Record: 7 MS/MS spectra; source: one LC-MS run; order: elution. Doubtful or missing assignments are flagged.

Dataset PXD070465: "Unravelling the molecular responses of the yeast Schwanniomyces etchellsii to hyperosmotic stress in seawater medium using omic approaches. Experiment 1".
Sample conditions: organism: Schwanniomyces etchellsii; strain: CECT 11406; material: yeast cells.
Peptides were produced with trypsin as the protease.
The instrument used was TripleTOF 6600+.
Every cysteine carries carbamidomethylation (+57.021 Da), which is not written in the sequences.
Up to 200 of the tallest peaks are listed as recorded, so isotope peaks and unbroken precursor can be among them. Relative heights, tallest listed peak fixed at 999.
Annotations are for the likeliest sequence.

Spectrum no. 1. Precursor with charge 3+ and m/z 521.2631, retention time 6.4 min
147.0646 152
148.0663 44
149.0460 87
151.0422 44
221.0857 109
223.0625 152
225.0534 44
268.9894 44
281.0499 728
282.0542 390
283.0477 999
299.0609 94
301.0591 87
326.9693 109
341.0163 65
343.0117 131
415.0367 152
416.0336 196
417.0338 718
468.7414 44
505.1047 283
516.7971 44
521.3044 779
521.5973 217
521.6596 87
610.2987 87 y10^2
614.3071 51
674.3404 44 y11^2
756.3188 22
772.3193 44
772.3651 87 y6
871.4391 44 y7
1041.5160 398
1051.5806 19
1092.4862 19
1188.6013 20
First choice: DVKPHNVMIDHEK (0.80); something unlisted (0.20)
Measured neutral mass: 1560.767 Da

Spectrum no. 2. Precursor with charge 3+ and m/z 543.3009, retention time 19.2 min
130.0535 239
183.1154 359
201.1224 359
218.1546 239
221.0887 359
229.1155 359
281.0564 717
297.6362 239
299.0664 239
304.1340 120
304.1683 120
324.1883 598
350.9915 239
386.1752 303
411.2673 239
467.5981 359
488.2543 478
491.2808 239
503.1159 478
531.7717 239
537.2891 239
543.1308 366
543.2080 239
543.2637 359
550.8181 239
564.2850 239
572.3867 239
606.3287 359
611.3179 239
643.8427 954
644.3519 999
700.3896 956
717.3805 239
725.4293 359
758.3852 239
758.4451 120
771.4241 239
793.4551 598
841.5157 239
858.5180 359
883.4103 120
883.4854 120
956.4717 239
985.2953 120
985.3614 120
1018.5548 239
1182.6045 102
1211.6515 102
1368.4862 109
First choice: none found
Measured neutral mass: 1626.881 Da

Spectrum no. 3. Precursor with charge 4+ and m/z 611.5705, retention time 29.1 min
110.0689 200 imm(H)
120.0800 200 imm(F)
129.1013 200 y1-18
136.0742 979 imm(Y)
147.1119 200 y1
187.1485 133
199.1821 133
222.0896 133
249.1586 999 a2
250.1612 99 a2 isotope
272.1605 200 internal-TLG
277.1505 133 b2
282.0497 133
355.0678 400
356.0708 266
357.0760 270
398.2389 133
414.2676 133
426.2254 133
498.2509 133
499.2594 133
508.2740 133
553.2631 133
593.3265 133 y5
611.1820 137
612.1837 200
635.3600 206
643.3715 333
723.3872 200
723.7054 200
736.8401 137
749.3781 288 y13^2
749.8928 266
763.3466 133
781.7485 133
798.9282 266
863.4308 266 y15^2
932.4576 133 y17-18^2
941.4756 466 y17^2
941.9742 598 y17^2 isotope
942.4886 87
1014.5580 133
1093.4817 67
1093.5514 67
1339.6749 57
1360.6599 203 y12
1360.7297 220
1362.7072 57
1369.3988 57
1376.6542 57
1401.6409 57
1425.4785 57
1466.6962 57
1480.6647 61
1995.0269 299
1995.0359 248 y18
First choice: YIATLGVEVHPLGFHTDFGELK (0.90)
Explained intensity: 48%
Cleavages seen: 8 of 21
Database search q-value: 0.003
Measured neutral mass: 2442.253 Da

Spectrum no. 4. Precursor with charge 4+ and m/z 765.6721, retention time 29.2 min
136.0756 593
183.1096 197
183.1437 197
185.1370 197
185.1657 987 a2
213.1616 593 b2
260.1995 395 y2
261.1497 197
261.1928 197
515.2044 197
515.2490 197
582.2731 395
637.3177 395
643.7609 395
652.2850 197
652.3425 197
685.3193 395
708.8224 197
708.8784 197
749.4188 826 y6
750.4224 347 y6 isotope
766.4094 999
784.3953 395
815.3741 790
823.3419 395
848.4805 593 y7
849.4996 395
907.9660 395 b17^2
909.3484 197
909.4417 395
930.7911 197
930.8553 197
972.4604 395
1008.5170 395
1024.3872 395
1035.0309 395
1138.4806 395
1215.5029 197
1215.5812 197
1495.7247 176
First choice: VIVSPIASETAM[+15.9949]KKVEDGNILVFQVDIK (0.60); something unlisted (0.40)
Measured neutral mass: 3058.659 Da

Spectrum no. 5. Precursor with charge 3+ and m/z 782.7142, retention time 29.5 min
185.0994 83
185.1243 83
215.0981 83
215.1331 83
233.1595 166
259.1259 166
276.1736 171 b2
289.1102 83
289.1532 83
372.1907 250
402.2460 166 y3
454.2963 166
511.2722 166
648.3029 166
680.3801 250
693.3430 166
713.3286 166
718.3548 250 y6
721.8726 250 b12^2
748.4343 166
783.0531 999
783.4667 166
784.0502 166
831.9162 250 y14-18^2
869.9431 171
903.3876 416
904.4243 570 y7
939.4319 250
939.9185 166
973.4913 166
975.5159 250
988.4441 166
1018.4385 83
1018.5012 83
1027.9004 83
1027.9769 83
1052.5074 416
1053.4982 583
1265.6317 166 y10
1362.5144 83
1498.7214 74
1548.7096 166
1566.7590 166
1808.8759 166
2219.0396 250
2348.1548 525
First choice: KFFWGDGDKTLFWNSDINR (0.85); something unlisted (0.15)
Explained intensity: 19%
Cleavages seen: 5 of 18
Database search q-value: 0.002
Measured neutral mass: 2345.121 Da

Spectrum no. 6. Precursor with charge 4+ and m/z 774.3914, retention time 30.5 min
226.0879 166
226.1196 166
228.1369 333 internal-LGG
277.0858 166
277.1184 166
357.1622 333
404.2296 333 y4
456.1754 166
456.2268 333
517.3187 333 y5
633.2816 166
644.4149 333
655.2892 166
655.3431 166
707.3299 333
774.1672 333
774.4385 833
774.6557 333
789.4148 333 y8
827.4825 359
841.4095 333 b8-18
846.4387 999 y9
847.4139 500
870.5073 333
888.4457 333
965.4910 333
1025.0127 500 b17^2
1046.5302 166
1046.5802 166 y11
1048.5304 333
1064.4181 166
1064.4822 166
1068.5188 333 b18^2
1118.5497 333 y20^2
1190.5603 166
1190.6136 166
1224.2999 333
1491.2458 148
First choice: GGDLLKQM[+15.9949]EWNDVRNYLSLGGTNIGTAR (0.90)
Explained intensity: 34%
Cleavages seen: 7 of 27
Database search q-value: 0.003
Measured neutral mass: 3093.536 Da

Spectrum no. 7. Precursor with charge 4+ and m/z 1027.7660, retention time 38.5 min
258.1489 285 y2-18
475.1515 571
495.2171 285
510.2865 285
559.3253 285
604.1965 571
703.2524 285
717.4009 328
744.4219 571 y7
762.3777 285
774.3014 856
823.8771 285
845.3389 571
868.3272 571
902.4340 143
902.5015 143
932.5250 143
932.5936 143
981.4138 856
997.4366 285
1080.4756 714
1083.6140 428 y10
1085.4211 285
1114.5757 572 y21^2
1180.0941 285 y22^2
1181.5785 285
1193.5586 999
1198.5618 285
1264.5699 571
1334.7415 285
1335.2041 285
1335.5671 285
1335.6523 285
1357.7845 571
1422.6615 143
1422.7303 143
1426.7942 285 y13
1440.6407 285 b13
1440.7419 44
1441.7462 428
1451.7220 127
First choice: ELLSQYGFDGDNTPVIMGSALCALESKQPEIGVQAIEK (0.60); something unlisted (0.40)
Measured neutral mass: 4107.035 Da